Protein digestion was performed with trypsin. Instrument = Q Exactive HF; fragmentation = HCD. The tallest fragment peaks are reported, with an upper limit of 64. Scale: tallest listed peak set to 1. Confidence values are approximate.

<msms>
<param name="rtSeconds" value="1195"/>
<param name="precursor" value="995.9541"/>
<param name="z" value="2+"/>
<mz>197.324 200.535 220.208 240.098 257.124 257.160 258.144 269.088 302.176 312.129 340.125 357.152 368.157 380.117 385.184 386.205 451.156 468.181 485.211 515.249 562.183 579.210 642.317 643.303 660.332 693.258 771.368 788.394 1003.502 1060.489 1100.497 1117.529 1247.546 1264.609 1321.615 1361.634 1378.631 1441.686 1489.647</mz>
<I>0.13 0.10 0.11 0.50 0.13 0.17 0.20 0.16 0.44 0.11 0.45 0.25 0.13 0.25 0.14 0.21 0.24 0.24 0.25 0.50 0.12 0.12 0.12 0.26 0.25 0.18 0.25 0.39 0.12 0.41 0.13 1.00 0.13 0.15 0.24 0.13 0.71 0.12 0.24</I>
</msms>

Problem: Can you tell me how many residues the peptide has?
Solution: Length: 19 residues.

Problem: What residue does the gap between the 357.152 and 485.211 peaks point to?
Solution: Gap 128.059: glutamine (Q), residue mass 128.059.

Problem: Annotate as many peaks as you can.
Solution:
internal QQ 257.124
y2-H2O 257.160
y2-NH3 258.144
b4-NH3 340.125
b4 357.152
internal QQQ 385.184
y3-H2O 386.205
b5-NH3 468.181
b5 485.211
y4-NH3 515.249
y5-H2O 642.317
y5-NH3 643.303
y5 660.332
y6-NH3 771.368
y6 788.394
y9 1060.489
y10-NH3 1100.497
y10 1117.529
y11-NH3 1247.546
y11 1264.609
y12 1321.615
y13-NH3 1361.634
y13 1378.631
y14-NH3 1489.647

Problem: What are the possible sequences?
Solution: {"AGNNQQGGFGGSQQQQEQK": "almost certain"}

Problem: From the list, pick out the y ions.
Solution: y5, y6, y9, y10, y11, y12 and y13.

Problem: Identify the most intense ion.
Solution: The peak at m/z 1117.529 is the ion y10, which here means the last 10 residues (GGSQQQQEQK), charge 1+.

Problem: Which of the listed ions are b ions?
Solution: b4 and b5.